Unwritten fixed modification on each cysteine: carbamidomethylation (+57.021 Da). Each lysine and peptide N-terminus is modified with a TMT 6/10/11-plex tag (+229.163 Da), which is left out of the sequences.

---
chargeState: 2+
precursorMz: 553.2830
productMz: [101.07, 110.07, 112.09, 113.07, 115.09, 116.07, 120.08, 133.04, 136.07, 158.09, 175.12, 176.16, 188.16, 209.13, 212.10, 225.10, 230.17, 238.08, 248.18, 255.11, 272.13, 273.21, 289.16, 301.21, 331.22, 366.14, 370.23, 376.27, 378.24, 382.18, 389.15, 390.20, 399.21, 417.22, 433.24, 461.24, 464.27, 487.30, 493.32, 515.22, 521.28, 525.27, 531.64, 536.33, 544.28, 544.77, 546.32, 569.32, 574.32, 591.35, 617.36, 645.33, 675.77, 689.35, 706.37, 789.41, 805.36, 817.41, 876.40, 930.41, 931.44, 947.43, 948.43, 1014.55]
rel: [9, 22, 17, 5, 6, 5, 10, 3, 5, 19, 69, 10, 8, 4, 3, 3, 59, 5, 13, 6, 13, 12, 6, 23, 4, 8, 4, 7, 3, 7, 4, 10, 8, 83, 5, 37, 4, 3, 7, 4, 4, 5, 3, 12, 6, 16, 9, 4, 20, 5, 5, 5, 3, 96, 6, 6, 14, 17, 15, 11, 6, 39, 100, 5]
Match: ACLDQNR
Estimated confidence: almost certain, 99%
Theoretical neutral mass: 1104.5549 Da
Mass error: -3.1 ppm
Explained intensity: 60%
Protein match: Vacuolar protein sorting-associated protein 18 homolog (NEMVEDRAFT_v1g85536, A7RKZ9)
Position in protein: 511-517
Organism: Nematostella vectensis
Precursor neutral mass: 1104.551 Da
Fragment matches:
- 689.35: b4
- 417.22: y3
- 175.12: y1
- 230.17: whole tag
- 461.24: b2
- 301.21: b1
- 574.32: b3
- 158.09: y1-NH3
- 817.41: b5
- 112.09: imm(R-NH3)
- 544.77: prec-NH3(2+)
- 805.36: y6
- 272.13: y2-NH3
- 273.21: a1
- 546.32: a3
- 101.07: imm(Q)
- 399.21: y3-H2O
- 289.16: y2
- 544.28: prec-H2O(2+)
- 931.44: b6
- 789.41: a5
- 433.24: a2
- 645.33: y5
- 389.15: internal CLD
- 515.22: y4-NH3
- 133.04: imm(C(cam))

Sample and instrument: Sample organism: Nematostella vectensis. Sample details: material: decellularized mesoglea (extracellular matrix). Proteolysis: trypsin. These spectra were measured on Q Exactive.